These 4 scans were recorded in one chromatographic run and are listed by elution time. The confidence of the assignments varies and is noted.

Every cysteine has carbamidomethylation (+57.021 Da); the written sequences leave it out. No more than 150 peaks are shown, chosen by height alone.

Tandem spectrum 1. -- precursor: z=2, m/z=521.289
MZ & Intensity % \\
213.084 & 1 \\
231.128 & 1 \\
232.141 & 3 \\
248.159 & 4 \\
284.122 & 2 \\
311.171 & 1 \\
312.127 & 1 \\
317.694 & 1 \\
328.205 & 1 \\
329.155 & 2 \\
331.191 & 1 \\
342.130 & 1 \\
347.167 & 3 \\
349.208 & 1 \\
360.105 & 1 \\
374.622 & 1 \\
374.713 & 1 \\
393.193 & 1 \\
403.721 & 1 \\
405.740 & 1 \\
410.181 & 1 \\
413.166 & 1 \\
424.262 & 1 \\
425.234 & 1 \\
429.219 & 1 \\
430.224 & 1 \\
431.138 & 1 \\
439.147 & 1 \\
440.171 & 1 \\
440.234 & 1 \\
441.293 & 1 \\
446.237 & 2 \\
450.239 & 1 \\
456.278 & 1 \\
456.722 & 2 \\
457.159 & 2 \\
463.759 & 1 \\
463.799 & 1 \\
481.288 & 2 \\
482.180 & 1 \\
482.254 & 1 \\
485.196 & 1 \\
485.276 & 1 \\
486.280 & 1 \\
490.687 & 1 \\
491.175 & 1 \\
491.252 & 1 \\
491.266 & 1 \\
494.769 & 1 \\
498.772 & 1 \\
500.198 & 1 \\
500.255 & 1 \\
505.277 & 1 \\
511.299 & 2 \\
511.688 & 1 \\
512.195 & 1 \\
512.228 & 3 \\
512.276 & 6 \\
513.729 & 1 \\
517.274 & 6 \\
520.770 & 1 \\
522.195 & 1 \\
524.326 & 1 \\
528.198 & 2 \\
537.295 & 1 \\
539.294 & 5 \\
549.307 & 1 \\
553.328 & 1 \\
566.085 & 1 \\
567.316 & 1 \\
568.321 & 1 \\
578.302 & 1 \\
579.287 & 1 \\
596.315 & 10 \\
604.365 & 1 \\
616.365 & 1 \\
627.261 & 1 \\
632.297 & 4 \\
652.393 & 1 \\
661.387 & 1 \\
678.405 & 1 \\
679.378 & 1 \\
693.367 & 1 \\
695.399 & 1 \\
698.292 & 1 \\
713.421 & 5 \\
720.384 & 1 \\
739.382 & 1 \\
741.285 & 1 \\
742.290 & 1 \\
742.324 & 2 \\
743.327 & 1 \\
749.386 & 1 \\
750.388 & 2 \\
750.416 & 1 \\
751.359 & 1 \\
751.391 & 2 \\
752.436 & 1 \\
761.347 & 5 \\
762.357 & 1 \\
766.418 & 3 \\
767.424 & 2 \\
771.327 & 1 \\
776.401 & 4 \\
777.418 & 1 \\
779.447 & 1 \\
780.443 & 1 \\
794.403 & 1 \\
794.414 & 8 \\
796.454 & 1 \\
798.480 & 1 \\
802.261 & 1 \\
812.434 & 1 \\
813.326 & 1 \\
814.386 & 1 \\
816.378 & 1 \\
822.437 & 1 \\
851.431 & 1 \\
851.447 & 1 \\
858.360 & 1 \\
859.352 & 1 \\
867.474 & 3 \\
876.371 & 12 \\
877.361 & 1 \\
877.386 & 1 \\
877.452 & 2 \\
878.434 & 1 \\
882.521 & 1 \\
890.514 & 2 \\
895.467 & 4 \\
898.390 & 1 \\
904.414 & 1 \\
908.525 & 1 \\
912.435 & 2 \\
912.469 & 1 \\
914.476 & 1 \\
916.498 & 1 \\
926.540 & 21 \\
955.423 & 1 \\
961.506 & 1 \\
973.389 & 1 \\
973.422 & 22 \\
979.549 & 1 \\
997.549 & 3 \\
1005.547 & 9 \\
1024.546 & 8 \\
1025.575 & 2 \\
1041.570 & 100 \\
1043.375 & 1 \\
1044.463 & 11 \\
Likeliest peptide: N(+0.98)GRPIGPTTK - 99%
Marked peaks:
  248.159 y2
  349.208 y3
  616.365 y6
  713.421 y7
  926.540 y9
  329.155 b3
  539.294 b5
  596.315 b6
  693.367 b7
  794.414 b8
  895.467 b9
  485.276 y5-H2O
  908.525 y9-H2O
  312.127 b3-NH3
  578.302 b6-H2O
  579.287 b6-NH3
  776.401 b8-H2O
  877.452 b9-H2O
  878.434 b9-NH3
  511.299 a5
  568.321 a6
  766.418 a8
  1041.570 parent
  567.316 int(PIGPTT)
  486.280 y5-H2O isotope
  767.424 a8 isotope

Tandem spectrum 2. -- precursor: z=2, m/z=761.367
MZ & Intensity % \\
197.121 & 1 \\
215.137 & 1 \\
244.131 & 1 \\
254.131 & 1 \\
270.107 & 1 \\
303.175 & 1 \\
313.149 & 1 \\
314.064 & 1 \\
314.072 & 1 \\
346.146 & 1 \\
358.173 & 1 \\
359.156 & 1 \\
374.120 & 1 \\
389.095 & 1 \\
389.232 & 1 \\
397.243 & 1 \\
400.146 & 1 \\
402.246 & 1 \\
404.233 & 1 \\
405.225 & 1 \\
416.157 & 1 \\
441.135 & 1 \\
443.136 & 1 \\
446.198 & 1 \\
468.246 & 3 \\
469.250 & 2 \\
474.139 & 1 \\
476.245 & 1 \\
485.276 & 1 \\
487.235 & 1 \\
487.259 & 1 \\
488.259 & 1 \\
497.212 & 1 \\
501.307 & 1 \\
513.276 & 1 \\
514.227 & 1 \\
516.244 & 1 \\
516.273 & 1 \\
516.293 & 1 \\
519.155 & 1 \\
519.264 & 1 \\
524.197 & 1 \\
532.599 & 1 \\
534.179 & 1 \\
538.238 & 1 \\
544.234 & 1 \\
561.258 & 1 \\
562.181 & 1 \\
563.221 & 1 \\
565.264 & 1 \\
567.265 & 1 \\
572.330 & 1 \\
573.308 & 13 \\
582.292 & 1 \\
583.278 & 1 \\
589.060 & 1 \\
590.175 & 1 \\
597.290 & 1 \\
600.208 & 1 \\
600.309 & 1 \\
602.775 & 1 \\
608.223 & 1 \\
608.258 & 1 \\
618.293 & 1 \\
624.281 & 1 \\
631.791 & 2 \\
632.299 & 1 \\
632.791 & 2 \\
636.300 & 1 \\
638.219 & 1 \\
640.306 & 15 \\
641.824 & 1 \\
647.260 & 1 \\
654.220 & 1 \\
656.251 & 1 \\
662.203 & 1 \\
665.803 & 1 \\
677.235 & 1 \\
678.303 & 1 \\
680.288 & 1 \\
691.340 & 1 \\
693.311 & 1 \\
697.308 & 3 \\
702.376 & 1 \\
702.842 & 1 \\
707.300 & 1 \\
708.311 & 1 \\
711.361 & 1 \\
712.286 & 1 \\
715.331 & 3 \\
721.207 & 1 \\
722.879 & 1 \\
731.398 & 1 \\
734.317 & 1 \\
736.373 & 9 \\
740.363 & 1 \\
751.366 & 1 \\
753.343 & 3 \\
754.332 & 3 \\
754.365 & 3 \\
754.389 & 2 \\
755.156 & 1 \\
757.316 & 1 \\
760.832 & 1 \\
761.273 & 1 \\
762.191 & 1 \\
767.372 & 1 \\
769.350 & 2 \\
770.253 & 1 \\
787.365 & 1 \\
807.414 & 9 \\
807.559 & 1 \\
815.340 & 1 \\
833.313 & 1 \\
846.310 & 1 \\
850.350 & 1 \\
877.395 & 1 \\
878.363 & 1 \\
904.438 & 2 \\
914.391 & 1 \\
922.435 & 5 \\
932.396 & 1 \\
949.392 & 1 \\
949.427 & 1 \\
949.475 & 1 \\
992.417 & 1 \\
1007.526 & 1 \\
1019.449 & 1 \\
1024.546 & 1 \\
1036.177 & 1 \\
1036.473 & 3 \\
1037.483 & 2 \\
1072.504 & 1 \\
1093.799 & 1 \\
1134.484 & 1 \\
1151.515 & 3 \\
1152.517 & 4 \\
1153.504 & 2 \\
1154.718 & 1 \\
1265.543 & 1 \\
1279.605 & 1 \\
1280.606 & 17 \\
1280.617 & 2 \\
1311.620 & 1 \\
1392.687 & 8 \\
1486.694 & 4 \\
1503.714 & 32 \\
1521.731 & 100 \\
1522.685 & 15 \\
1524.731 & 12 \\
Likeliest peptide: EIKDNDAYGNVQR - 99%
Marked peaks:
  303.175 y2
  402.246 y3
  516.293 y4
  573.308 y5
  736.373 y6
  807.414 y7
  922.435 y8
  1036.473 y9
  1151.515 y10
  1279.605 y11
  640.306 y11 2+
  1392.687 y12
  600.309 b5
  715.331 b6
  358.173 b6 2+
  949.427 b8
  904.438 y8-H2O
  1019.449 y9-NH3
  1134.484 y10-NH3
  631.791 y11-NH3 2+
  468.246 b4-H2O
  582.292 b5-H2O
  583.278 b5-NH3
  697.308 b6-H2O
  769.350 b7-NH3
  932.396 b8-NH3
  665.803 b12-NH3 2+
  215.137 a2
  1521.731 parent
  1037.483 y9 isotope
  1152.517 y10 isotope

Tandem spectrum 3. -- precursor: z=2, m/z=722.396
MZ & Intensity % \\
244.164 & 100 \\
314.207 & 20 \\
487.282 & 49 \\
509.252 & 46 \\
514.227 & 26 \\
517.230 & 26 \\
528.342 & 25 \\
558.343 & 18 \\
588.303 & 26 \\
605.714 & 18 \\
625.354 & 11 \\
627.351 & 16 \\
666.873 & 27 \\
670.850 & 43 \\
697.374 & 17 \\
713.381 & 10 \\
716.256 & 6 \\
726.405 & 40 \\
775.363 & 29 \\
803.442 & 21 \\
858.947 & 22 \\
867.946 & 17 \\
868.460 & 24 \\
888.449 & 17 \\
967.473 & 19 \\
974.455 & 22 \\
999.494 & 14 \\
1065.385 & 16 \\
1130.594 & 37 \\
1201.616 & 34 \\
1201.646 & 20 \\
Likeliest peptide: LISIEYTHKDPK - 60%
Marked peaks:
  244.164 y2
  487.282 y4
  888.449 y7
  509.252 y8 2+
  1130.594 y9
  314.207 b3
  999.494 y8-H2O
  713.381 parent-H2O 2+

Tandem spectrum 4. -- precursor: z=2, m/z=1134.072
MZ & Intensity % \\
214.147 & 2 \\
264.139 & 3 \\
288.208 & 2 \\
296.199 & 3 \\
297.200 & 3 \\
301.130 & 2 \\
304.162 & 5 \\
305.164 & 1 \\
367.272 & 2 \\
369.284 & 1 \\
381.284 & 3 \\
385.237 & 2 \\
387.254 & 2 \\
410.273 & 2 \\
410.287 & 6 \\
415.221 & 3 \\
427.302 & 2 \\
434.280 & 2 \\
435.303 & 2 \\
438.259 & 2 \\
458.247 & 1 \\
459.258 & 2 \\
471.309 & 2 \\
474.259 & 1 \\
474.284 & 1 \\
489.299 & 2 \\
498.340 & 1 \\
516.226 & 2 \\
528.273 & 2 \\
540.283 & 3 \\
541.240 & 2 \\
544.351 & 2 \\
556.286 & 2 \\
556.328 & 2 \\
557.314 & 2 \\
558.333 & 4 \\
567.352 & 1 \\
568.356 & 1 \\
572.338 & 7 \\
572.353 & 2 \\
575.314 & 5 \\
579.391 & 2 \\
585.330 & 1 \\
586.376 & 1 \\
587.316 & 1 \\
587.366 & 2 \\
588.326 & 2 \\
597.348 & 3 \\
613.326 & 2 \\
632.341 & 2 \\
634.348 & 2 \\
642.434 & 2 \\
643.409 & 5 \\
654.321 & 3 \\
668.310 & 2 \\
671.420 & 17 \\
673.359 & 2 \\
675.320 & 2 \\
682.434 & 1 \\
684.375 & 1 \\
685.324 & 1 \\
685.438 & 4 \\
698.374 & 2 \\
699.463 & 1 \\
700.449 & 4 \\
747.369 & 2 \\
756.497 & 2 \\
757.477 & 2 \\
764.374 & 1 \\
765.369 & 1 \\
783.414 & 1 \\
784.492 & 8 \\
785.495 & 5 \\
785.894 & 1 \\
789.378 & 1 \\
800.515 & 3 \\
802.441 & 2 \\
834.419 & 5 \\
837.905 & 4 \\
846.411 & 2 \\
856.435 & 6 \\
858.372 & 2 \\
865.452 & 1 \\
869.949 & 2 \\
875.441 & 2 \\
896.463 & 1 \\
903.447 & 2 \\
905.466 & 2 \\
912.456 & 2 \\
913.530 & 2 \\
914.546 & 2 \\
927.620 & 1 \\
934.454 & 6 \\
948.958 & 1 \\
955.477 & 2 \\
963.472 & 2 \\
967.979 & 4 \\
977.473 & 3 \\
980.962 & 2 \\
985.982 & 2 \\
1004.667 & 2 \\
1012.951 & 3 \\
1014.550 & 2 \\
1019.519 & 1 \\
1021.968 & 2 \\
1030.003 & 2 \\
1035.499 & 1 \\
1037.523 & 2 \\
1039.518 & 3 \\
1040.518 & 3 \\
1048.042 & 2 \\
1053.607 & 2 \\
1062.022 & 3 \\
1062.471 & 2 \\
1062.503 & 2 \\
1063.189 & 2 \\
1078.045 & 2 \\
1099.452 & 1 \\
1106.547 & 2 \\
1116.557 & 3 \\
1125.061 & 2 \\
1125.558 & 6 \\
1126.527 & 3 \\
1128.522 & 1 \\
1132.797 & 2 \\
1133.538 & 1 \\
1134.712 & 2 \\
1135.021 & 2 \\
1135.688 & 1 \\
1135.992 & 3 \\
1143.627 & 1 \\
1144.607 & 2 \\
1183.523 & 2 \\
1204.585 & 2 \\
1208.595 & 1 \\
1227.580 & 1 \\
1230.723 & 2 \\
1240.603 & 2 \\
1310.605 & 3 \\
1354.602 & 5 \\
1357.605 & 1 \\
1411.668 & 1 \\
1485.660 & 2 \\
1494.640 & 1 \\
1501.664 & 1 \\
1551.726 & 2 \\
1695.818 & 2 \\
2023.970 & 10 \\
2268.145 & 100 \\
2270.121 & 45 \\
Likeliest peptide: LPVVYVIENNQ(+0.98)YAMGTAVER - 55% / LPVVYVIEN(+0.98)NQYAMGTAVER - 10% / LPVVYVIENN(+0.98)QYAMGTAVER - 10%
Marked peaks under the best match:
  304.162 y2
  474.259 y4
  575.314 y5
  632.341 y6
  834.419 y8
  1126.527 y10
  1354.602 y12
  1695.818 y15
  572.338 b5
  671.420 b6
  784.492 b7
  913.530 b8
  557.314 y5-H2O
  544.351 a5
  756.497 a7
  1125.061 parent-H2O 2+
  1125.558 parent-NH3 2+
  305.164 y2 isotope
  785.495 b7 isotope

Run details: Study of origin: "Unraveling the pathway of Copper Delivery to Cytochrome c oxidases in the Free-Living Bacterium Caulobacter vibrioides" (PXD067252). Organism: Caulobacter vibrioides NA1000. Conditions of this sample: strain: NA1000; material: whole cells. The sample was digested using trypsin. Analysis was carried out on timsTOF Pro.